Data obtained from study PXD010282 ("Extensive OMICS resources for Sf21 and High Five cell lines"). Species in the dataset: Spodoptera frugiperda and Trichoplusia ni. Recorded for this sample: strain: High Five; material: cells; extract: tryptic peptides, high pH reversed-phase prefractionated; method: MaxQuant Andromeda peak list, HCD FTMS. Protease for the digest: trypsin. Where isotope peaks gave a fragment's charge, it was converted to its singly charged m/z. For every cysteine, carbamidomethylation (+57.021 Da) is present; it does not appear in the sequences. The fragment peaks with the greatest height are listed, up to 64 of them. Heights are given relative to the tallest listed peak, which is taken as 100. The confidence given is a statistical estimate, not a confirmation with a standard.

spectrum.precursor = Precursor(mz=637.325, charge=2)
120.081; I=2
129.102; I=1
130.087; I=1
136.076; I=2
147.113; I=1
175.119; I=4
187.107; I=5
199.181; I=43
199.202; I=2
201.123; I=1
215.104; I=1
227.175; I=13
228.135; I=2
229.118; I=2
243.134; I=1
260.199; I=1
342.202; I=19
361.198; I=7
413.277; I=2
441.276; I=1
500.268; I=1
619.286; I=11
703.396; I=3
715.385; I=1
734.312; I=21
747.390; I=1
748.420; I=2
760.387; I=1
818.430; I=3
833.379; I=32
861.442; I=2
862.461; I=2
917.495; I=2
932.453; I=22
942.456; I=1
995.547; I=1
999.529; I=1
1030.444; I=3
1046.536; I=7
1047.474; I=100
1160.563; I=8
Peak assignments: 175.119 y1, 361.198 y2, 619.286 y4, 734.312 y5, 833.379 y6, 932.453 y7, 1047.474 y8, 1160.563 y9, 227.175 b2, 342.202 b3, 441.276 b4, 1030.444 y8-NH3, 199.181 a2, 413.277 a4, 187.107 internal DV-CO, 201.123 internal ID-CO, 215.104 internal DV, 229.118 internal ID
Best hit: LIDVVDEEWR (secure, 99%)
PTMs: none
Formula: C57H88N14O19
Share of listed intensity explained: 88%
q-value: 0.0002
Source protein: Anaphase-promoting complex subunit 13 (LOC113501068, A0A7E5WB23)
Organism: Trichoplusia ni
Measured neutral mass: 1272.635 Da